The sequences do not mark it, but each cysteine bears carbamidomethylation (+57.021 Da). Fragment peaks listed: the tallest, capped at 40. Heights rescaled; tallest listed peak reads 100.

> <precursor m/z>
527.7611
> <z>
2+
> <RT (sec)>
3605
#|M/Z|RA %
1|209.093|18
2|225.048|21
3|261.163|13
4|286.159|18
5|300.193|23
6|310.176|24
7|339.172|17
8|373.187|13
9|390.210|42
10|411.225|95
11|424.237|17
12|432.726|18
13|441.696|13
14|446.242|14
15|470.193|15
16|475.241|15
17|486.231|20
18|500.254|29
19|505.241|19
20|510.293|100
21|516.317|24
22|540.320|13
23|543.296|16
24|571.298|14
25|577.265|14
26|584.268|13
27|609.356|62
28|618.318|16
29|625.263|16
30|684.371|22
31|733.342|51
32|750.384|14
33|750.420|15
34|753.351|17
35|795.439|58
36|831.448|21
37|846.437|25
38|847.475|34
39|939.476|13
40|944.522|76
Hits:
1) DGSWVVTYK - near certain, 99%
Elemental formula: C49H71N11O15; Theoretical neutral mass: 1053.5131 Da; Precursor error: -5.2 ppm; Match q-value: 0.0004; From protein: Thiol-specific monooxygenase (fmo1, Q9HFE4); Location: 145-153; Species: Schizosaccharomyces pombe; Neutral mass: 1053.508 Da
Assigned peaks: {"300.193": "int VVT", "310.176": "y2", "373.187": "int SWV", "411.225": "y3", "432.726": "y7-H2O^2+", "510.293": "y4", "609.356": "y5", "795.439": "y6", "939.476": "y8"}

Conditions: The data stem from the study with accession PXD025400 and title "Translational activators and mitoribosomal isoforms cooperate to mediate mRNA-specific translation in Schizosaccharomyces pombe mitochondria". The biological source of the sample is Schizosaccharomyces pombe 927. Conditions of this sample: material: mitochondria; extract: anti-cMyc immunoprecipitate. Proteins were cut into peptides with trypsin. The peptides were measured on timsTOF Pro.